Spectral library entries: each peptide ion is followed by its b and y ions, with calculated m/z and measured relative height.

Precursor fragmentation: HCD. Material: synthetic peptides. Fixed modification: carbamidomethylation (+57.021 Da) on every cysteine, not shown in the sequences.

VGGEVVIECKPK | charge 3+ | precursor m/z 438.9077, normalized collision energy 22
peak_mz:157.0972 rel:4 annotation:b2+, peak_mz:244.1656 rel:2 annotation:y2+, peak_mz:343.1612 rel:5 annotation:b4+, peak_mz:387.7126 rel:4 annotation:y6++, peak_mz:437.2468 rel:3 annotation:y7++
peak_mz:442.2296 rel:8 annotation:b5+, peak_mz:486.7810 rel:4 annotation:y8++, peak_mz:532.2912 rel:5 annotation:y4+, peak_mz:541.2980 rel:5 annotation:b6+, peak_mz:551.3022 rel:1 annotation:y9++
peak_mz:579.8130 rel:20 annotation:y10++, peak_mz:608.3237 rel:100 annotation:y11++, peak_mz:661.3338 rel:9 annotation:y5+, peak_mz:774.4178 rel:9 annotation:y6+, peak_mz:873.4863 rel:4 annotation:y7+

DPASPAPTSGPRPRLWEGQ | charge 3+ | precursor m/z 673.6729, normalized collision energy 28
peak_mz:147.0764 rel:3 annotation:y1+, peak_mz:213.0870 rel:10 annotation:b2+, peak_mz:284.1241 rel:16 annotation:b3+, peak_mz:371.1561 rel:15 annotation:b4+, peak_mz:740.8864 rel:9 annotation:y13++
peak_mz:776.4050 rel:5 annotation:y14++, peak_mz:824.9313 rel:100 annotation:y15++, peak_mz:868.4474 rel:33 annotation:y16++, peak_mz:903.9659 rel:16 annotation:y17++

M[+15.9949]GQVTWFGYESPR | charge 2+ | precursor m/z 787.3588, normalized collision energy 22
peak_mz:205.0641 rel:9 annotation:b2+, peak_mz:272.1717 rel:13 annotation:y2+, peak_mz:333.1227 rel:48 annotation:b3+, peak_mz:359.2037 rel:26 annotation:y3+, peak_mz:432.1911 rel:48 annotation:b4+
peak_mz:488.2463 rel:17 annotation:y4+, peak_mz:533.2388 rel:22 annotation:b5+, peak_mz:651.3097 rel:9 annotation:y5+, peak_mz:685.3304 rel:9 annotation:y11++, peak_mz:708.3311 rel:61 annotation:y6+
peak_mz:719.3181 rel:17 annotation:b6+, peak_mz:855.3995 rel:61 annotation:y7+, peak_mz:866.3865 rel:17 annotation:b7+, peak_mz:1041.4789 rel:65 annotation:y8+, peak_mz:1086.4713 rel:4 annotation:b9+
peak_mz:1142.5265 rel:100 annotation:y9+, peak_mz:1215.5139 rel:9 annotation:b10+, peak_mz:1241.5950 rel:48 annotation:y10+, peak_mz:1302.5459 rel:4 annotation:b11+

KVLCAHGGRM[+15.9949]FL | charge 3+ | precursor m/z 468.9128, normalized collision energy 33
peak_mz:132.1019 rel:25 annotation:y1+, peak_mz:228.1707 rel:11 annotation:b2+, peak_mz:279.1703 rel:9 annotation:y2+, peak_mz:341.2547 rel:5 annotation:b3+, peak_mz:355.1943 rel:11 annotation:b6++
peak_mz:412.2158 rel:7 annotation:b8++, peak_mz:417.2080 rel:66 annotation:y7++, peak_mz:452.7265 rel:25 annotation:y8++, peak_mz:490.2664 rel:2 annotation:b9++, peak_mz:532.7419 rel:70 annotation:y9++
peak_mz:572.3225 rel:9 annotation:b5+, peak_mz:589.2839 rel:100 annotation:y10++, peak_mz:638.8181 rel:68 annotation:y11++, peak_mz:639.3283 rel:61 annotation:y5+, peak_mz:696.3497 rel:70 annotation:y6+
peak_mz:833.4087 rel:20 annotation:y7+, peak_mz:904.4458 rel:16 annotation:y8+, peak_mz:1064.4764 rel:9 annotation:y9+

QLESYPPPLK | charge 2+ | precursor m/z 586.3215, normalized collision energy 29
peak_mz:147.1128 rel:8 annotation:y1+, peak_mz:242.1499 rel:10 annotation:b2+, peak_mz:260.1969 rel:3 annotation:y2+, peak_mz:276.1812 rel:3 annotation:y5++, peak_mz:357.2496 rel:12 annotation:y3+
peak_mz:371.1925 rel:5 annotation:b3+, peak_mz:454.3024 rel:30 annotation:y4+, peak_mz:551.3552 rel:100 annotation:y5+, peak_mz:714.4185 rel:12 annotation:y6+, peak_mz:801.4505 rel:20 annotation:y7+
peak_mz:930.4931 rel:35 annotation:y8+, peak_mz:1043.5771 rel:4 annotation:y9+

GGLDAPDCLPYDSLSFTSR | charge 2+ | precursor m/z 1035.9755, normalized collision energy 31
peak_mz:175.1190 rel:4 annotation:y1+, peak_mz:228.1343 rel:7 annotation:b3+, peak_mz:262.1510 rel:5 annotation:y2+, peak_mz:343.1612 rel:12 annotation:b4+, peak_mz:363.1987 rel:7 annotation:y3+
peak_mz:414.1983 rel:9 annotation:b5+, peak_mz:510.2671 rel:5 annotation:y4+, peak_mz:586.7828 rel:2 annotation:y10++, peak_mz:597.2991 rel:12 annotation:y5+, peak_mz:710.3832 rel:4 annotation:y6+
peak_mz:786.3087 rel:3 annotation:b8+, peak_mz:797.4152 rel:26 annotation:y7+, peak_mz:829.3799 rel:7 annotation:y14++, peak_mz:864.8985 rel:2 annotation:y15++, peak_mz:899.3928 rel:4 annotation:b9+
peak_mz:912.4421 rel:7 annotation:y8+, peak_mz:1075.5055 rel:5 annotation:y9+, peak_mz:1172.5582 rel:100 annotation:y10+, peak_mz:1285.6423 rel:10 annotation:y11+, peak_mz:1445.6730 rel:8 annotation:y12+
peak_mz:1560.6998 rel:4 annotation:y13+, peak_mz:1561.6840 rel:3 annotation:b15+, peak_mz:1657.7527 rel:24 annotation:y14+, peak_mz:1728.7898 rel:2 annotation:y15+

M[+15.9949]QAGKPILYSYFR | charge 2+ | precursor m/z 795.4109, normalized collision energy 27
peak_mz:175.1190 rel:3 annotation:y1+, peak_mz:276.1013 rel:24 annotation:b2+, peak_mz:347.1384 rel:18 annotation:b3+, peak_mz:404.1598 rel:6 annotation:b4+, peak_mz:529.7871 rel:3 annotation:y8++
peak_mz:532.2548 rel:9 annotation:b5+, peak_mz:572.2827 rel:6 annotation:y4+, peak_mz:657.8639 rel:6 annotation:y11++, peak_mz:735.3461 rel:6 annotation:y5+, peak_mz:848.4301 rel:6 annotation:y6+
peak_mz:961.5142 rel:3 annotation:y7+, peak_mz:1058.5669 rel:100 annotation:y8+, peak_mz:1186.6619 rel:3 annotation:y9+, peak_mz:1243.6833 rel:21 annotation:y10+, peak_mz:1314.7205 rel:18 annotation:y11+

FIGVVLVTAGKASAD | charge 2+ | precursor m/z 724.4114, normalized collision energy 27
peak_mz:134.0448 rel:5 annotation:y1+, peak_mz:205.0819 rel:13 annotation:y2+, peak_mz:261.1598 rel:50 annotation:b2+, peak_mz:292.1139 rel:5 annotation:y3+, peak_mz:318.1812 rel:61 annotation:b3+
peak_mz:363.1510 rel:4 annotation:y4+, peak_mz:417.2496 rel:66 annotation:b4+, peak_mz:491.2460 rel:11 annotation:y5+, peak_mz:516.3181 rel:43 annotation:b5+, peak_mz:548.2675 rel:53 annotation:y6+
peak_mz:578.8581 rel:2 annotation:b12++, peak_mz:619.3046 rel:40 annotation:y7+, peak_mz:622.3741 rel:3 annotation:b13++, peak_mz:629.4021 rel:35 annotation:b6+, peak_mz:650.8772 rel:1 annotation:y14++
peak_mz:720.3522 rel:100 annotation:y8+, peak_mz:728.4705 rel:15 annotation:b7+, peak_mz:819.4207 rel:72 annotation:y9+, peak_mz:829.5182 rel:3 annotation:b8+, peak_mz:900.5553 rel:2 annotation:b9+
peak_mz:932.5048 rel:78 annotation:y10+, peak_mz:957.5768 rel:2 annotation:b10+, peak_mz:1031.5731 rel:77 annotation:y11+, peak_mz:1085.6718 rel:1 annotation:b11+, peak_mz:1130.6416 rel:5 annotation:y12+
peak_mz:1156.7089 rel:7 annotation:b12+, peak_mz:1187.6631 rel:40 annotation:y13+, peak_mz:1243.7408 rel:5 annotation:b13+